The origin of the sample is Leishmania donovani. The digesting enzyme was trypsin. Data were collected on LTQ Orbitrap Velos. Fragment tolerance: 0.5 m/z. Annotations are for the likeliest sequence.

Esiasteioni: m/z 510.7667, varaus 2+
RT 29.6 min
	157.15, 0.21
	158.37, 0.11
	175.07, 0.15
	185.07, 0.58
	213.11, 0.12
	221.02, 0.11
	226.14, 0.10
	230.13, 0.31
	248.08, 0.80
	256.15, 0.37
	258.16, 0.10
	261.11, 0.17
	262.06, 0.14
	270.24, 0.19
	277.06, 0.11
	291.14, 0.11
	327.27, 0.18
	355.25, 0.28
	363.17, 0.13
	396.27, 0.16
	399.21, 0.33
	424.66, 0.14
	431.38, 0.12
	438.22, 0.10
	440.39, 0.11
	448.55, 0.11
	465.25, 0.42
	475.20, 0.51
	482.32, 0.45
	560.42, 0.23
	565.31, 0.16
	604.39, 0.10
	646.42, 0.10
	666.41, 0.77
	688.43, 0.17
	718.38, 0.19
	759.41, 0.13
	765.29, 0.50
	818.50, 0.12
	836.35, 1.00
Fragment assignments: 248.08 [y2] | 565.31 [y5] | 666.41 [y6] | 765.29 [y7] | 836.35 [y8] | 185.07 [b2] | 256.15 [b3] | 355.25 [b4] | 230.13 [y2-H2O] | 438.22 [b5-H2O] | 157.15 [a2] | 327.27 [a4]
Call: LAAVTDDSTK
Assignment confidence: very strong, 99%
Alternatives: none in contention
Modified residues: none; Chemical formula: C42H73N11O18; Theoretical neutral mass: 1019.5135 Da; Precursor mass error: +5.2 ppm; Share of listed intensity explained: 52%; Cleavages seen: 5 of 9; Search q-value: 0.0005; Measured neutral mass: 1019.519 Da; Residues whose order the peaks leave open: L1-A2, D6-S8, T9-K10